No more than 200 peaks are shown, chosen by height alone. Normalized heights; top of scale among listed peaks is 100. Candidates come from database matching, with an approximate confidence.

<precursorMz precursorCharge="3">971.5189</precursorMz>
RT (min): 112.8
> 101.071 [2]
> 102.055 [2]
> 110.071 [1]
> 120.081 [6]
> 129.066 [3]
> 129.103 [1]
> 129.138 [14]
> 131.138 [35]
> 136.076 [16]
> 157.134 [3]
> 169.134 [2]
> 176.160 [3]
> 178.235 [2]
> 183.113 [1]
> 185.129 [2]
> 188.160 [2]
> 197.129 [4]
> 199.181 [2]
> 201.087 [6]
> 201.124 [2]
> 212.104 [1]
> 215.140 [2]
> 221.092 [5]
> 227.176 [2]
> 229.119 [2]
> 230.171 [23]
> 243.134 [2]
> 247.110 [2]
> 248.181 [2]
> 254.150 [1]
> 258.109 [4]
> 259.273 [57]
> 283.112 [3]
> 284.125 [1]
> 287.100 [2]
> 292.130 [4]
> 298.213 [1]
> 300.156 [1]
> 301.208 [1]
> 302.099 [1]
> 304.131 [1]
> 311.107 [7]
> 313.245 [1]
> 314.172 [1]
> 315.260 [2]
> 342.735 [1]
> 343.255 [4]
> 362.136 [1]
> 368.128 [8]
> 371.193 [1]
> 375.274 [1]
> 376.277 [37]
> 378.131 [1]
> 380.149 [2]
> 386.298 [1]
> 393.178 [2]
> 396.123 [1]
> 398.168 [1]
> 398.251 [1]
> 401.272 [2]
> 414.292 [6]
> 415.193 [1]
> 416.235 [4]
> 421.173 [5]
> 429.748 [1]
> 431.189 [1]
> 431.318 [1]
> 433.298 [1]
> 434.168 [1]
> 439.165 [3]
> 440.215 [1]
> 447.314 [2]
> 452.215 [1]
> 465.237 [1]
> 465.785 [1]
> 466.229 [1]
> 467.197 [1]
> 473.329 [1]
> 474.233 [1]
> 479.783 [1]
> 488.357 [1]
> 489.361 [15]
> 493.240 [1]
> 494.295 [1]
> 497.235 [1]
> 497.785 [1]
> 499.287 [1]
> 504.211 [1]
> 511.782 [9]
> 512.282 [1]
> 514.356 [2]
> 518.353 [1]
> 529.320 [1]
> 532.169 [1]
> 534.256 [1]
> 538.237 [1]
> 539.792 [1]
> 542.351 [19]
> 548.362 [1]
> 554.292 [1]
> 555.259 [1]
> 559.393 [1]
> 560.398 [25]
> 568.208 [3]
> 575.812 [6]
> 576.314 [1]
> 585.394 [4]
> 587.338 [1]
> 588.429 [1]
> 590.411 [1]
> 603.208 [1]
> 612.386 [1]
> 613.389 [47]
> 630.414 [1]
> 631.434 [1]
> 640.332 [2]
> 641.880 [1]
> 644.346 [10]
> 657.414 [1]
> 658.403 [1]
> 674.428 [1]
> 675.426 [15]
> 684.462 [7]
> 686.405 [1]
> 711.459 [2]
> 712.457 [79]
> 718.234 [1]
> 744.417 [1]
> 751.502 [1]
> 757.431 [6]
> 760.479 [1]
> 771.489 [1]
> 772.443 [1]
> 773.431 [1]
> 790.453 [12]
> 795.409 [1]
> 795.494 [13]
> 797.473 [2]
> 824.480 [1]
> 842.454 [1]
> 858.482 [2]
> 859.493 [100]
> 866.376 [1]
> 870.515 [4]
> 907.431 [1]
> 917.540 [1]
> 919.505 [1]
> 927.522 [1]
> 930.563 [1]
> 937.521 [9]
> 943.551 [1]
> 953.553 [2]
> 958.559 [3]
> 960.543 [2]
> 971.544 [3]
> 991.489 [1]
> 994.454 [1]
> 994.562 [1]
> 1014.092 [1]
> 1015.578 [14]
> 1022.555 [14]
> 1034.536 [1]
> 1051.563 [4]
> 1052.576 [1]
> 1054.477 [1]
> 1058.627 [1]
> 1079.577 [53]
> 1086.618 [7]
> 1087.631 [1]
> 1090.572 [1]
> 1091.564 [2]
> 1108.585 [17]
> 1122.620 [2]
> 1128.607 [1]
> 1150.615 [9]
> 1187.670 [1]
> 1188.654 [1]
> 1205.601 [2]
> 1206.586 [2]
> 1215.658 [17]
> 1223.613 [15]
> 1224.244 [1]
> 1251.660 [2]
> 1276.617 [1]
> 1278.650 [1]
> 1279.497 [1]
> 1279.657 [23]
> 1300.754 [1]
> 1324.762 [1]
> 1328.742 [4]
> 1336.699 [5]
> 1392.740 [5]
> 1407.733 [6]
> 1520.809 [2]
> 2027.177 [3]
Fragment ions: 376.277 is y1+ +K[TMT6plex], 489.361 is y2+ +L, 560.398 is y3+ +A, 675.426 is y4+ +D, 790.453 is y5+ +D, 937.521 is y6+ +F, 1051.563 is y7+ +N, 1108.585 is y8+ +G, 1223.613 is y9+ +D, 1336.699 is y10+ +I, 1407.733 is y11+ +A, 1520.809 is y12+ +I, 343.255 is b1+ +[TMT6plex]-L, 414.292 is b2+ +A, 542.351 is b3+ +Q, 613.389 is b4+ +A, 712.457 is b5+ +V, 859.493 is b6+ +M[Oxidation], 1022.555 is b7+ +Y, 1079.577 is b8+ +G, 1150.615 is b9+ +A, 1279.657 is b10+ +E, 1392.740 is b11+ +I, 657.414 is y4-H2O+, 658.403 is y4-NH3+, 772.443 is y5-H2O+, 773.431 is y5-NH3+, 919.505 is y6-H2O+, 1034.536 is y7-NH3+, 1090.572 is y8-H2O+, 1091.564 is y8-NH3+, 1205.601 is y9-H2O+, 1206.586 is y9-NH3+, 795.494 is b6-CH4SO+, 958.559 is b7-CH4SO+, 1015.578 is b8-CH4SO+, 1086.618 is b9-CH4SO+, 1215.658 is b10-CH4SO+, 1328.742 is b11-CH4SO+, 315.260 is a1+, 386.298 is a2+, 514.356 is a3+, 585.394 is a4+, 684.462 is a5+, 994.562 is a7+, 1122.620 is a9+, 1251.660 is a10+, 129.066 is int GA, 157.134 is int IA-CO, 185.129 is int IA, 199.181 is int II-CO, 201.087 is int AE, 201.124 is int ID-CO, 215.140 is int EI-CO, 221.092 is int YG, 227.176 is int II, 229.119 is int ID, 243.134 is int EI, 247.110 is int VM[Oxidation], 258.109 is int GAE, 283.112 is int M[Oxidation]Y-CO, 287.100 is int DGN, 292.130 is int YGA, 298.213 is int IIA, 300.156 is int AID, 302.099 is int DDA, 311.107 is int M[Oxidation]Y, 314.172 is int AEI, 368.128 is int M[Oxidation]YG, 371.193 is int GAEI, 378.131 is int FDD, 421.173 is int YGAE, 434.168 is int DGNF, 439.165 is int M[Oxidation]YGA, 467.197 is int VM[Oxidation]YG, 101.071 is imm Q, 102.055 is imm E, 120.081 is imm F, 136.076 is imm Y, 230.171 is cleaved tag, 129.138 is reporter, 131.138 is reporter, 1087.631 is b9-CH4SO+ 13C
Sequence: [TMT6plex]-LAQAVM[Oxidation]YGAEIIAIDGNFDDALK[TMT6plex] - 0.99
Cleavages seen: 22 of 22 | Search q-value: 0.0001 | Protein: Threonine synthase (thrC, P04990) | Neutral mass: 2911.535 Da | Order not fixed by the main ion series: none

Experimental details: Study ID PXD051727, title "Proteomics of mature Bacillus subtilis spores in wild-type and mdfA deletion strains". The sample material stems from Bacillus subtilis PY79. Sample details: strain: PY79; material: mature spores; extract: high pH reversed-phase peptide fraction; fraction: 4. The protease used was trypsin. Note that the instrument was Orbitrap Fusion.